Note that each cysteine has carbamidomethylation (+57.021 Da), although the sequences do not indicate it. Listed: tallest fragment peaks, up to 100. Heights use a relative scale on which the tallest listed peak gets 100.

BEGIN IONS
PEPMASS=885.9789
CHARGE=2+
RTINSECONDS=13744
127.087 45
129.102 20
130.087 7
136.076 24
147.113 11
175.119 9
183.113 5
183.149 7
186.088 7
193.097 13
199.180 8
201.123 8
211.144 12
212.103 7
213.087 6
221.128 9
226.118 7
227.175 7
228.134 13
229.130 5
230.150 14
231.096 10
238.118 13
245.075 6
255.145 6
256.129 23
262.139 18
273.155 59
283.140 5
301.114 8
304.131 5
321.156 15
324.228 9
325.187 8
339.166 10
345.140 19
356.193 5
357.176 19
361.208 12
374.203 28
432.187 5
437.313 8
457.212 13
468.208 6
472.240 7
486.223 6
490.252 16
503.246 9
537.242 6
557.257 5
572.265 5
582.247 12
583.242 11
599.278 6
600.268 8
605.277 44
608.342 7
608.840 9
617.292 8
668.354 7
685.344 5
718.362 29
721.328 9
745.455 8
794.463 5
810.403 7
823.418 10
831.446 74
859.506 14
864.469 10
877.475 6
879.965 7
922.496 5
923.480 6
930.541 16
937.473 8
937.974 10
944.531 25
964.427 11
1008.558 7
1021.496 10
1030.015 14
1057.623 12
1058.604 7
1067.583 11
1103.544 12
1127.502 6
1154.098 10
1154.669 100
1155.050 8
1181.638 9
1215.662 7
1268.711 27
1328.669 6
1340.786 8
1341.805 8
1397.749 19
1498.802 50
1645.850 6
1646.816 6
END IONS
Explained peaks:
- 129.102: y1-H2O
- 130.087: y1-NH3
- 147.113: y1
- 183.149: internal PL-CO
- 199.180: internal LI-CO
- 211.144: internal PL
- 212.103: internal NP
- 213.087: internal TE-H2O
- 227.175: internal LI
- 230.150: internal KT
- 231.096: internal TE
- 245.075: internal DE
- 255.145: b2-H2O
- 256.129: b2-NH3
- 262.139: y2
- 273.155: b2
- 324.228: internal PLI
- 325.187: internal NPL
- 345.140: internal TEN
- 356.193: b3-H2O
- 357.176: b3-NH3
- 361.208: y3
- 374.203: b3
- 437.313: internal PLIL
- 472.240: y4-H2O
- 486.223: b4-NH3
- 490.252: y4
- 503.246: b4
- 599.278: b5-H2O
- 600.268: b5-NH3
- 605.277: y5
- 617.292: b5
- 718.362: y6
- 810.403: b7-NH3
- 831.446: y7
- 922.496: b8-H2O
- 923.480: b8-NH3
- 944.531: y8
- 1057.623: y9
- 1154.669: y10
- 1268.711: y11
- 1397.749: y12
- 1498.802: y13
Putative IDs:
1) [Carbamyl]-TKTENPLILIDEVDK	98%
Modified residues: carbamylation on the N-terminus
Formula: C77H131N19O28
Error: +1.2 ppm
Bond coverage: 13 of 14
Organism: Homo sapiens
Order not shown by the fragments: T1-K2

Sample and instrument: In terms of species, the sample is from Homo sapiens. Conditions of this sample: strain: LoVo. The enzyme used for digestion was trypsin. Precursors were fragmented using HCD.